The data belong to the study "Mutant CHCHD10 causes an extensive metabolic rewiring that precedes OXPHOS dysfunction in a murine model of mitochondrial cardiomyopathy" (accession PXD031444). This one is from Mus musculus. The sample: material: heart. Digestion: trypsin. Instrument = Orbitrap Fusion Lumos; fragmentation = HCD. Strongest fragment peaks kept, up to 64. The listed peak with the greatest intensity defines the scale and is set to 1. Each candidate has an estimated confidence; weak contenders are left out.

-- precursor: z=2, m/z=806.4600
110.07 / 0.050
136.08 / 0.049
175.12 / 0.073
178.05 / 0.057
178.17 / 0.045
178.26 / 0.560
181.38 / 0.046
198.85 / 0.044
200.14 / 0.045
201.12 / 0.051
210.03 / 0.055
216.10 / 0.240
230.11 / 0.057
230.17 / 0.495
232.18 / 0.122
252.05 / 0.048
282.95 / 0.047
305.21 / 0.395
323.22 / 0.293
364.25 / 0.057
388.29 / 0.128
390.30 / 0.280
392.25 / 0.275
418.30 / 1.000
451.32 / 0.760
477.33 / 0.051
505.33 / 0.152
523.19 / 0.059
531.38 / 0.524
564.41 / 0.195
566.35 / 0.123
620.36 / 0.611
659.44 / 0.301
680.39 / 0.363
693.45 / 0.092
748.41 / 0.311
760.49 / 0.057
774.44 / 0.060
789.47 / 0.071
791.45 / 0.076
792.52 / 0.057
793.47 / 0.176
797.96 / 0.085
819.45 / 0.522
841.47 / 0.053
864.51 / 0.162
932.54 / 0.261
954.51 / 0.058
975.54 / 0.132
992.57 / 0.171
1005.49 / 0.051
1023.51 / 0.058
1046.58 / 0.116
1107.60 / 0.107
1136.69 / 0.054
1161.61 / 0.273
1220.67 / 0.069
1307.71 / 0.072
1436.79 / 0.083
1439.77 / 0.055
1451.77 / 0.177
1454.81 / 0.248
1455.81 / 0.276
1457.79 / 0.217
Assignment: [+304.2071]-SLDQAINDK[+304.2071]
Match probability: 0.90
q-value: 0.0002
From protein: Structural maintenance of chromosomes protein 3 (Smc3, Q9CW03)
Organism: Mus musculus
Neutral mass: 1610.905 Da
Residues whose order the peaks leave open: none
Identified fragments:
110.07 / 0.050 [?]
136.08 / 0.049 [?]
175.12 / 0.073 [?]
178.05 / 0.057 [?]
178.17 / 0.045 [?]
178.26 / 0.560 [?]
181.38 / 0.046 [?]
198.85 / 0.044 [?]
200.14 / 0.045 [?]
201.12 / 0.051 [?]
210.03 / 0.055 [?]
216.10 / 0.240 [?]
230.11 / 0.057 [?]
230.17 / 0.495 [?]
232.18 / 0.122 [?]
252.05 / 0.048 [?]
282.95 / 0.047 [?]
305.21 / 0.395 [cleaved tag]
323.22 / 0.293 [?]
364.25 / 0.057 [a1]
388.29 / 0.128 [?]
390.30 / 0.280 [?]
392.25 / 0.275 [b1]
418.30 / 1.000 [?]
451.32 / 0.760 [y1]
477.33 / 0.051 [a2]
505.33 / 0.152 [b2]
523.19 / 0.059 [?]
531.38 / 0.524 [?]
564.41 / 0.195 [?]
566.35 / 0.123 [y2]
620.36 / 0.611 [b3]
659.44 / 0.301 [?]
680.39 / 0.363 [y3]
693.45 / 0.092 [?]
748.41 / 0.311 [b4]
760.49 / 0.057 [?]
774.44 / 0.060 [?]
789.47 / 0.071 [?]
791.45 / 0.076 [a5]
792.52 / 0.057 [?]
793.47 / 0.176 [y4]
797.96 / 0.085 [parent-NH3++]
819.45 / 0.522 [b5]
841.47 / 0.053 [?]
864.51 / 0.162 [y5]
932.54 / 0.261 [b6]
954.51 / 0.058 [?]
975.54 / 0.132 [y6-NH3]
992.57 / 0.171 [y6]
1005.49 / 0.051 [?]
1023.51 / 0.058 [?]
1046.58 / 0.116 [b7]
1107.60 / 0.107 [y7]
1136.69 / 0.054 [?]
1161.61 / 0.273 [b8]
1220.67 / 0.069 [y8]
1307.71 / 0.072 [?]
1436.79 / 0.083 [?]
1439.77 / 0.055 [?]
1451.77 / 0.177 [?]
1454.81 / 0.248 [?]
1455.81 / 0.276 [?]
1457.79 / 0.217 [?]